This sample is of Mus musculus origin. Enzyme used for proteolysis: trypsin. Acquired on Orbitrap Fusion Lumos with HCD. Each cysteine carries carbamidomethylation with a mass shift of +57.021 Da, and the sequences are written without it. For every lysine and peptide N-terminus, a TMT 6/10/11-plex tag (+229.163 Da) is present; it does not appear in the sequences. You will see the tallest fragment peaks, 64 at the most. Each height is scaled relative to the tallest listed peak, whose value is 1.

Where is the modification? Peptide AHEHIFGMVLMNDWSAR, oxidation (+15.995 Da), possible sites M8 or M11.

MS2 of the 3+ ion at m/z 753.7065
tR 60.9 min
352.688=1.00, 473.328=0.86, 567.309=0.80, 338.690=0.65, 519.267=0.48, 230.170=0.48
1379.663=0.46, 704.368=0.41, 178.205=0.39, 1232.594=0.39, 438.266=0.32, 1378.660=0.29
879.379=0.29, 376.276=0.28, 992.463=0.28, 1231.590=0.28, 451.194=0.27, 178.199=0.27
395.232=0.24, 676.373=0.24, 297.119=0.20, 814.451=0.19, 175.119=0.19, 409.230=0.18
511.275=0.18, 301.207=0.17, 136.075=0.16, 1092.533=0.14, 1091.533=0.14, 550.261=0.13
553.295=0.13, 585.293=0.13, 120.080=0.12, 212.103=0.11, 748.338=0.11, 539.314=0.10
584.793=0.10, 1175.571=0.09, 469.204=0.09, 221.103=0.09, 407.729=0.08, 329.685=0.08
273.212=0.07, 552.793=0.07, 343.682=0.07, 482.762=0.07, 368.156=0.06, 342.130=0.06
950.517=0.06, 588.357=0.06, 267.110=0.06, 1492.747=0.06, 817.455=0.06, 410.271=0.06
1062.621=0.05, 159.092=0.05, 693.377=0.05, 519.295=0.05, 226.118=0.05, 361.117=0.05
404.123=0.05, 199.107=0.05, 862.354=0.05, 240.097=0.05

M8 is the site: AHEHIFGM(ox)VLMNDWSAR. M8, not M11, is consistent with y7+ at 879.379, y8+ at 992.463 and y9+ at 1091.533.

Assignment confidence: 0.99
Interpreted peaks: 175.119 [y1+ +R]; 519.267 [y4+ +WSA]; 748.338 [y6+ +ND]; 879.379 [y7+ +M]; 992.463 [y8+ +L]; 1091.533 [y9+ +V]; 301.207 [b1+ +A]; 438.266 [b2+ +H]; 567.309 [b3+ +E]; 704.368 [b4+ +H]; 352.688 [b4++]; 817.455 [b5+ +I]; 409.230 [b5++]; 482.762 [b6++ +F]; 511.275 [b7++ +G]; 584.793 [b8++ +M(ox)]; 862.354 [y7-NH3+]; 1231.590 [y11-CH4SO+]; 1378.660 [y12-CH4SO+]; 343.682 [b4-H2O++]; 273.212 [a1+]; 410.271 [a2+]; 539.314 [a3+]; 676.373 [a4+]; 267.110 [HE internal]; 361.117 [MND internal]; 120.080 [immonium F]; 159.092 [immonium W]; 230.170 [cleaved tag]; 585.293 [b8++ iso1]; 1092.533 [y9+ iso1]; 1232.594 [y11-CH4SO+ iso1]; 1379.663 [y12-CH4SO+ iso1]